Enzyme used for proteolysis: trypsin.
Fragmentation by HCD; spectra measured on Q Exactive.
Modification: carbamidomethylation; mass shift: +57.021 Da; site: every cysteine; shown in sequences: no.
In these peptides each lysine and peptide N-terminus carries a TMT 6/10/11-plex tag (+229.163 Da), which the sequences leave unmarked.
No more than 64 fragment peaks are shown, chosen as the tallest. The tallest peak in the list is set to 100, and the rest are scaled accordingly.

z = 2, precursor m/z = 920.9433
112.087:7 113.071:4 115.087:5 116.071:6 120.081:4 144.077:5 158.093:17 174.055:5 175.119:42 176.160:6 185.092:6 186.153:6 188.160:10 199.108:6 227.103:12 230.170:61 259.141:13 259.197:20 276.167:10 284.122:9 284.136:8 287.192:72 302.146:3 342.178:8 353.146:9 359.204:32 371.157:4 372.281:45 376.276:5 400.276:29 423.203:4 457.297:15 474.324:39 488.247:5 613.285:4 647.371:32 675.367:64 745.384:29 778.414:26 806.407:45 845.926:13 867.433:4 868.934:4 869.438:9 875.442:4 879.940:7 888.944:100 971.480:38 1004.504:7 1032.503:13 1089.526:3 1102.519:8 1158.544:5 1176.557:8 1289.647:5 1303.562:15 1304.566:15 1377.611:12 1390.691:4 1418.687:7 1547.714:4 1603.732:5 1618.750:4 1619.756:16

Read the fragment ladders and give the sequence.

The precursor has m/z 920.9433 and charge 2+, which gives a neutral mass of 1839.872 Da.

y ions, from the C-terminus, starting at water plus a proton (19.018):
y1 175.119: +156.101 = R
y2 276.167: +101.048 = T
y3 423.203: +147.036 = M(+15.99)
Last y ion to whole peptide (MH+): 1417.68 = residues left unassigned

Reading the b ions from the N-terminus, with a proton (1.007) as the start:
b1 287.192: +286.185 = G with the terminal +229.16
b2 400.276: +113.084 = L/I
b3 457.297: +57.021 = G
b(n) 675.367: +218.070 = perhaps A + M(+15.99), or M + S (order unknown)
b(n) 806.407: +131.040 = M
b(n) 1032.503: +226.096 = perhaps E + P (order unknown)
b(n) 1089.526: +57.023 = G
b(n) 1176.557: +87.031 = S
b(n) 1289.647: +113.090 = L/I
b(n) 1418.687: +129.040 = E
The gap from the last b ion to the whole peptide (MH+, less water) is 404.18, which corresponds to residues left unassigned

From these steps alone: GLG{218.070}M{226.096}GSLEM[+15.9949]TR. Mass does not tell L from I, so L stands for either.

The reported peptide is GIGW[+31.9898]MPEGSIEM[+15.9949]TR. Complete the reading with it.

The gap of 218.070 is W[+31.9898], calculated 218.069.
The gap of 226.096 is PE, calculated 226.095.
Peptide mass: 1839.870 Da (calculated).

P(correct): 0.90
Ion assignments: [(112.087, "immonium R-NH3"), (158.093, "y1-NH3"), (175.119, "y1"), (199.108, "int PE-CO"), (227.103, "int PE"), (230.170, "cleaved tag"), (259.141, "y2-NH3"), (259.197, "a1"), (276.167, "y2"), (284.122, "int PEG"), (287.192, "b1"), (359.204, "y3-CH4SO"), (371.157, "int PEGS"), (372.281, "a2"), (400.276, "b2"), (423.203, "y3"), (457.297, "b3"), (488.247, "y4-CH4SO"), (613.285, "int PEGSIE"), (647.371, "a4"), (675.367, "b4"), (745.384, "y7-CH4SO"), (778.414, "a5"), (806.407, "b5"), (888.944, "parent-CH4SO++"), (971.480, "y9-CH4SO"), (1004.504, "a7"), (1032.503, "b7"), (1089.526, "b8"), (1102.519, "y10-CH4SO"), (1158.544, "b9-H2O"), (1176.557, "b9"), (1289.647, "b10"), (1377.611, "y12-CH4SO"), (1390.691, "a11"), (1418.687, "b11"), (1547.714, "b12-H2O")]